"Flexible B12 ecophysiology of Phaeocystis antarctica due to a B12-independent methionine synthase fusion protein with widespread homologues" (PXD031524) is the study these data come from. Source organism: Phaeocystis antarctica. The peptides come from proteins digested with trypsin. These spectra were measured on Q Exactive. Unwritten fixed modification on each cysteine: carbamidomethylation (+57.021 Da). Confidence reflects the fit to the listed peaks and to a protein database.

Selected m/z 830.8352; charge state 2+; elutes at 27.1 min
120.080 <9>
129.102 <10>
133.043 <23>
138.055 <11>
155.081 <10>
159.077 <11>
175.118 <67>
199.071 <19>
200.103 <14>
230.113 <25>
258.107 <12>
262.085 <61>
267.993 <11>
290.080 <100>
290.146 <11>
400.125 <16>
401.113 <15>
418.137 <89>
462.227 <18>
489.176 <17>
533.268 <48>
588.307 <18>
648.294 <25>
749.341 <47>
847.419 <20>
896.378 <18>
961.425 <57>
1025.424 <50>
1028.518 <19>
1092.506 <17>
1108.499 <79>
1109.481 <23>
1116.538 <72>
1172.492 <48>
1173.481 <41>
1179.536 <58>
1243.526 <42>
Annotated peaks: [(175.118, "y1"), (462.227, "y4"), (533.268, "y5"), (648.294, "y6"), (749.341, "y7"), (896.378, "y8"), (1025.424, "y9"), (1172.492, "y10"), (1243.526, "y11"), (290.080, "b2"), (418.137, "b3"), (489.176, "b4"), (961.425, "y9-CH4SO"), (400.125, "b3-H2O"), (401.113, "b3-NH3"), (133.043, "a1"), (262.085, "a2"), (159.077, "internal AS"), (200.103, "internal QA"), (230.113, "internal ASA"), (258.107, "internal EQ"), (120.080, "immonium F")]
Match: CEQAFEM[+15.9949]TDASAER [0.99]
Modifications: oxidation on M7 | Formula: C65H101N19O28S2 | Theoretical neutral mass: 1659.6505 Da | Error: +3.2 ppm | Intensity explained: 66% | Cleavages seen: 10 of 13 | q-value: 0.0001 | Species: Phaeocystis antarctica | Neutral mass: 1659.656 Da